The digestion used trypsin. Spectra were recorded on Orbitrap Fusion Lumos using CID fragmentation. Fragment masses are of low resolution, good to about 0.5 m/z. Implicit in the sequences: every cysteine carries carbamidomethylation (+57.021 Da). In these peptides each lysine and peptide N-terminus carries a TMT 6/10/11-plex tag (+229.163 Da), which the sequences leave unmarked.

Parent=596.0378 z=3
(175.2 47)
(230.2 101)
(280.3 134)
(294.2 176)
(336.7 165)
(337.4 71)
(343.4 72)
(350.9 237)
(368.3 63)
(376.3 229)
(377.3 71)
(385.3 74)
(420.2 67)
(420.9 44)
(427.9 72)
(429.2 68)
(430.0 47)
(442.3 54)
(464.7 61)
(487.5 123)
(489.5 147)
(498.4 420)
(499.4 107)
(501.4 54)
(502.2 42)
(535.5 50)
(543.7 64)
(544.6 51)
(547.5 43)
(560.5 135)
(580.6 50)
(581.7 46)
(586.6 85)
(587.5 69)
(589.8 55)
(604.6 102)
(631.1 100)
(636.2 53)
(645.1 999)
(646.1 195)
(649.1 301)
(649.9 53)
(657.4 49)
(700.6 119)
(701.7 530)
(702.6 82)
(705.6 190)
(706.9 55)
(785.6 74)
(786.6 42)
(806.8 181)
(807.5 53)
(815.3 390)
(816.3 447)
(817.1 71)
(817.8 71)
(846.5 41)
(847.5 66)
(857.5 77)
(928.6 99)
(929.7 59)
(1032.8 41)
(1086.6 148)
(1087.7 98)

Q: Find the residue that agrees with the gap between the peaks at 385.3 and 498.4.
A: The separation is 113.1, consistent with leucine or isoleucine (L/I) at residue mass 113.1.

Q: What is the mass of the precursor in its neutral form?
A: Using (m/z − 1.00728) × 3, the mass is 1785.092 Da.

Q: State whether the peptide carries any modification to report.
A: No modifications to list.

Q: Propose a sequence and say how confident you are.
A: KLPGFGTEIPLR
Assignment confidence: 0.99

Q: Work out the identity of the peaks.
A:
m/z 645.1: b8(2+)
m/z 701.7: b9(2+)
m/z 498.4: y4
m/z 350.9: b2(2+)
m/z 806.8: b11(2+)
m/z 294.2: b1(2+)
m/z 1086.6: y10
m/z 700.6: b2
m/z 499.4: y4 iso1
m/z 1087.7: y10 iso1
m/z 385.3: y3
m/z 785.6: y7
m/z 427.9: b4(2+)
m/z 368.3: y3-17
m/z 501.4: b5(2+)
m/z 580.6: b7(2+)
m/z 175.2: y1
m/z 786.6: y7 iso1

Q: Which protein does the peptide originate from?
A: 2,3-bisphosphoglycerate-independent phosphoglycerate mutase (gpmI, Q31R18), residues 473 to 484.